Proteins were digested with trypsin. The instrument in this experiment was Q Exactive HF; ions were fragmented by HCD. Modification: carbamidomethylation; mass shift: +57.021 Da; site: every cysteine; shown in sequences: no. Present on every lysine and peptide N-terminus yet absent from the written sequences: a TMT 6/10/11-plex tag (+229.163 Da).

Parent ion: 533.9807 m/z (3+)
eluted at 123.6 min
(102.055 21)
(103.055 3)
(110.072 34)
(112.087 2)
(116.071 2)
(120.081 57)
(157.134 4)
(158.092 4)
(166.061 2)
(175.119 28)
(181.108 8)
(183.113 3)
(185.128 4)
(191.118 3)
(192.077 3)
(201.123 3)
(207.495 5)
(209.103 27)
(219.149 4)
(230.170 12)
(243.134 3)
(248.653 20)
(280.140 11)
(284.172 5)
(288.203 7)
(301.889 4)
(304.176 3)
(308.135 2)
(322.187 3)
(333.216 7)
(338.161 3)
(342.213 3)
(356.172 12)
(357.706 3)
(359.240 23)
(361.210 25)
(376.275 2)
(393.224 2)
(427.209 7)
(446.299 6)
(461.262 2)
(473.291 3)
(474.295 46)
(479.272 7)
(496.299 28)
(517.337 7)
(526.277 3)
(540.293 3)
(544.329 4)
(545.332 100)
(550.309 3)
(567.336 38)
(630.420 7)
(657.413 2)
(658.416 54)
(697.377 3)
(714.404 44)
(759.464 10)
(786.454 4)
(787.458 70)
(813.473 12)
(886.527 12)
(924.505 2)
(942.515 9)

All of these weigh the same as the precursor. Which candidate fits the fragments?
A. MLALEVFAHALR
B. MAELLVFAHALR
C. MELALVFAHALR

It is A, MLALEVFAHALR. b and y ion matches: 17 for A, 13 for B and 13 for C.

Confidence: almost certain, 99%
Labelled peaks:
175.12,y1
288.20,y2
359.24,y3
496.30,y4
248.65,y4++
567.34,y5
284.17,y5++
714.40,y6
357.71,y6++
813.47,y7
942.52,y8
361.21,b1
474.30,b2
545.33,b3
658.42,b4
787.46,b5
886.53,b6
158.09,y1-NH3
342.21,y3-NH3
479.27,y4-NH3
550.31,y5-NH3
697.38,y6-NH3
924.51,y8-H2O
333.22,a1
446.30,a2
517.34,a3
630.42,a4
759.46,a5
157.13,internal-LA-CO
181.11,internal-AH-CO
185.13,internal-LA
209.10,internal-AH
243.13,internal-LE
280.14,internal-AHA
322.19,internal-HAL
356.17,internal-FAH
393.22,internal-AHAL
427.21,internal-FAHA
102.06,Imm-E
110.07,Imm-H
112.09,Imm-R-NH3
120.08,Imm-F
230.17,tag ion